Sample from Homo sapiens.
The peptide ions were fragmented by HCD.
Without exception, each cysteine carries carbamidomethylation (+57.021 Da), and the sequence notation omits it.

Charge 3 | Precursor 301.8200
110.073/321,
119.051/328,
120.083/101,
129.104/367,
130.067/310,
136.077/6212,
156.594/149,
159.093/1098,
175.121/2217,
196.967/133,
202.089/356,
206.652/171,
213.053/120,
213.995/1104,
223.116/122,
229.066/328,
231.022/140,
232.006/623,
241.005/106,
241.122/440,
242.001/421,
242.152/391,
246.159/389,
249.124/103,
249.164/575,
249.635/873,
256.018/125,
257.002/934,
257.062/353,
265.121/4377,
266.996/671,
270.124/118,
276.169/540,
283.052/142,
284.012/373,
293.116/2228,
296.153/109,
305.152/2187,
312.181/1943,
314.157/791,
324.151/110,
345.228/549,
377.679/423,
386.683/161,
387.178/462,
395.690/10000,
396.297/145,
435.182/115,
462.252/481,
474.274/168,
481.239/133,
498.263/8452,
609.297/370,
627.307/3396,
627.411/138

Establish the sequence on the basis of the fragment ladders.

The precursor appears at m/z 301.8200 with charge 3+; its neutral mass is 902.438 Da.

y series from the C-terminal end, starting value H2O + H+ (19.018):
y1 175.121: +156.103 = R
y2 312.181: +137.060 = H
y3 498.263: +186.082 = W
y4 627.307: +129.044 = E
Step from the last y ion to MH+: 276.14 = possibly L/I + Y (order not shown)

What the steps support is [gap 276.14]EWHR; they leave the rest open.

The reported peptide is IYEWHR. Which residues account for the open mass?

The gap of 276.14 is IY, calculated 276.147.
Total: 902.440 Da calculated, 902.438 Da from the precursor.

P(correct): 0.99
Ions assigned:
imm(H) 110.07
imm(Y) 136.08
y2 2+ 156.59
imm(W) 159.09
y1 175.12
y3-NH3 2+ 241.12
a2 249.16
y3 2+ 249.64
YE-CO internal 265.12
YE internal 293.12
WH-CO internal 296.15
y4-H2O 2+ 305.15
y2 312.18
y4 2+ 314.16
WH internal 324.15
y5-H2O 2+ 386.68
y5-NH3 2+ 387.18
y5 2+ 395.69
y3-NH3 481.24
y3 498.26
y4-H2O 609.30
y4 627.31